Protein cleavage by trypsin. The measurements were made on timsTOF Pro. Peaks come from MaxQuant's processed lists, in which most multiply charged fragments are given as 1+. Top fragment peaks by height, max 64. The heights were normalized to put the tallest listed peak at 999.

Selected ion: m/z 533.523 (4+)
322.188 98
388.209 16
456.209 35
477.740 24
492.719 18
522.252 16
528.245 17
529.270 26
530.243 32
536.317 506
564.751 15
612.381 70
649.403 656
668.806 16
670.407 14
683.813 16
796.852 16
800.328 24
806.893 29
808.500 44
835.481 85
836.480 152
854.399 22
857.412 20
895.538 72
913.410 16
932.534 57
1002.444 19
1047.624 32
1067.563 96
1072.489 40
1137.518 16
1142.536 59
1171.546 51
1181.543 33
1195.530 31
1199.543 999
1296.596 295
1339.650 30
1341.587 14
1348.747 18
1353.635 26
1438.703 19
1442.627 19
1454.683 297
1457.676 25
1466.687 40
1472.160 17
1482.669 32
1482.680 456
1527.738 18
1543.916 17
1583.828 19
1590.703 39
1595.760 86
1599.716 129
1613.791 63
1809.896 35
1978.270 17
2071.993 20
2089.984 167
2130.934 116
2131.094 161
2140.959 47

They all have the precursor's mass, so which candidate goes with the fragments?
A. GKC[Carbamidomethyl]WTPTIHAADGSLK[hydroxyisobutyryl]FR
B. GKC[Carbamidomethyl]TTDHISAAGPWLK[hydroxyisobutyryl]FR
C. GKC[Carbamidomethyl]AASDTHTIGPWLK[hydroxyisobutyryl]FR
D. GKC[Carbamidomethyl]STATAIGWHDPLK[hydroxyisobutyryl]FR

GKC[Carbamidomethyl]TTDHISAAGPWLK[hydroxyisobutyryl]FR, candidate B. In terms of matched b and y ions, the counts are 6 for A, 14 for B, 11 for C and 6 for D.

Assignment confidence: high, 90%
Fragment assignments:
- 1199.543: b12
- 649.403: y4
- 536.317: y3
- 1482.680: b14
- 1454.683: a14
- 1296.596: b13
- 322.188: y2
- 1595.760: b15
- 835.481: y5
- 1142.536: b11
- 932.534: y6
- 1171.546: a12
- 1809.896: b16
- 1181.543: b12-H2O
- 530.243: b5-H2O
- 529.270: parent-NH3 4+
- 800.328: b7
- 1583.828: y13
- 913.410: b8